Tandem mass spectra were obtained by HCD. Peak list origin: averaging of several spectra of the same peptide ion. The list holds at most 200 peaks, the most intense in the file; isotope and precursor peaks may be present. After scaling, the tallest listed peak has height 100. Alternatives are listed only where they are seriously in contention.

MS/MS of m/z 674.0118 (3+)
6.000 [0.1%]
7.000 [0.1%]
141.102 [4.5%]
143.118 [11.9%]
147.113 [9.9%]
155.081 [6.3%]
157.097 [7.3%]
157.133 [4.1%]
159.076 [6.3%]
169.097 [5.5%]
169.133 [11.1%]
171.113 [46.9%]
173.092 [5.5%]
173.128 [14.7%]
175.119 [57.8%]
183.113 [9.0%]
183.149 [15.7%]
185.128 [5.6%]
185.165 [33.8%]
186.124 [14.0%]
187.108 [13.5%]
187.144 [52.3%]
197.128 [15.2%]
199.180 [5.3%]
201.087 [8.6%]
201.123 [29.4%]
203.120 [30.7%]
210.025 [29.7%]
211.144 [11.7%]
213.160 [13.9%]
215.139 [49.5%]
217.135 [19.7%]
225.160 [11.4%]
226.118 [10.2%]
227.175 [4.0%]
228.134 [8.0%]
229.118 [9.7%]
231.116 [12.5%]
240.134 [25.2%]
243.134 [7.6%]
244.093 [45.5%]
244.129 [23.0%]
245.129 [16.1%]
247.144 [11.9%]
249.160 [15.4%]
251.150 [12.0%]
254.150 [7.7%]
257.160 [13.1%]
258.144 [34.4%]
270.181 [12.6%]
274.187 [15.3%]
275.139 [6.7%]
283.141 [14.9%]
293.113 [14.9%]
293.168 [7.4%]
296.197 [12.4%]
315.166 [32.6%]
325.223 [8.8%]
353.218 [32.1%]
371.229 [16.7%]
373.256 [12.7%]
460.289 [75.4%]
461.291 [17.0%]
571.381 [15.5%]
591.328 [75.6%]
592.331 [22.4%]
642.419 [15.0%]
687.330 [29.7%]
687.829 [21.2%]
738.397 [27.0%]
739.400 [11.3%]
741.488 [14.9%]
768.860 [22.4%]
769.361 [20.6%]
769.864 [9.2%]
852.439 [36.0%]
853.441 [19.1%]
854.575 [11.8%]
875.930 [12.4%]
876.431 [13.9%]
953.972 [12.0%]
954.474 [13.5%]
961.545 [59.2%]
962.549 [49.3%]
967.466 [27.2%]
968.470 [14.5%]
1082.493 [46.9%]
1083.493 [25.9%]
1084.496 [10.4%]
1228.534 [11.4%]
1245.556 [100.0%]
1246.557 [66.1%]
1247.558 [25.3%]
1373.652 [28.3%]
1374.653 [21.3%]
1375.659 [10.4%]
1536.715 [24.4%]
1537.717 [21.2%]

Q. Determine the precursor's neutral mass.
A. 2019.014 Da, obtained as 3 × (m/z − 1.00728).

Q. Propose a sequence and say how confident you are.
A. IGVTIYKYDDNFMSVVR (99%)

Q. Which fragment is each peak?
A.
ion	m/z
y1	175.119
y2	274.187
y3	373.256
y4	460.289
y5	591.328
y6	738.397
y7	852.439
y8	967.466
y9	1082.493
y10	1245.556
y11	1373.652
y11^2	687.330
y12	1536.715
y12^2	768.860
y14^2	875.930
y16^2	953.972
b2	171.113
b3	270.181
b4	371.229
y2-17	257.160
y10-17	1228.534
b4-18	353.218
a2	143.118
internal-GV	157.097
internal-SV-18	169.097
internal-VT-28	173.128
internal-VT-18	183.113
internal-SV	187.108
internal-TI-28	187.144
internal-TI-18	197.128
internal-VT	201.123
internal-TI	215.139
internal-GVT-18	240.134
internal-GVT	258.144
y4 isotope	461.291
y5 isotope	592.331
y11^2 isotope	687.829
y6 isotope	739.400
y12^2 isotope	769.361
y12^2 2nd isotope	769.864
y7 isotope	853.441
y14^2 isotope	876.431
y16^2 isotope	954.474
y8 isotope	968.470
y9 isotope	1083.493
y9 2nd isotope	1084.496
y10 isotope	1246.557
y10 2nd isotope	1247.558
y11 isotope	1374.653
y11 2nd isotope	1375.659
y12 isotope	1537.717

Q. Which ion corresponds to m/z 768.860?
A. The ion y12^2 accounts for m/z 768.860: the last 12 residues (YKYDDNFMSVVR), charge 2+.

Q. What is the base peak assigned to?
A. m/z 1245.556 is due to y10, that is, the last 10 residues (YDDNFMSVVR), charge 1+.

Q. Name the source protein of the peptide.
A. D-galactose/methyl-galactoside binding periplasmic protein MglB (mglB, P0AEE5), residues 28 to 44.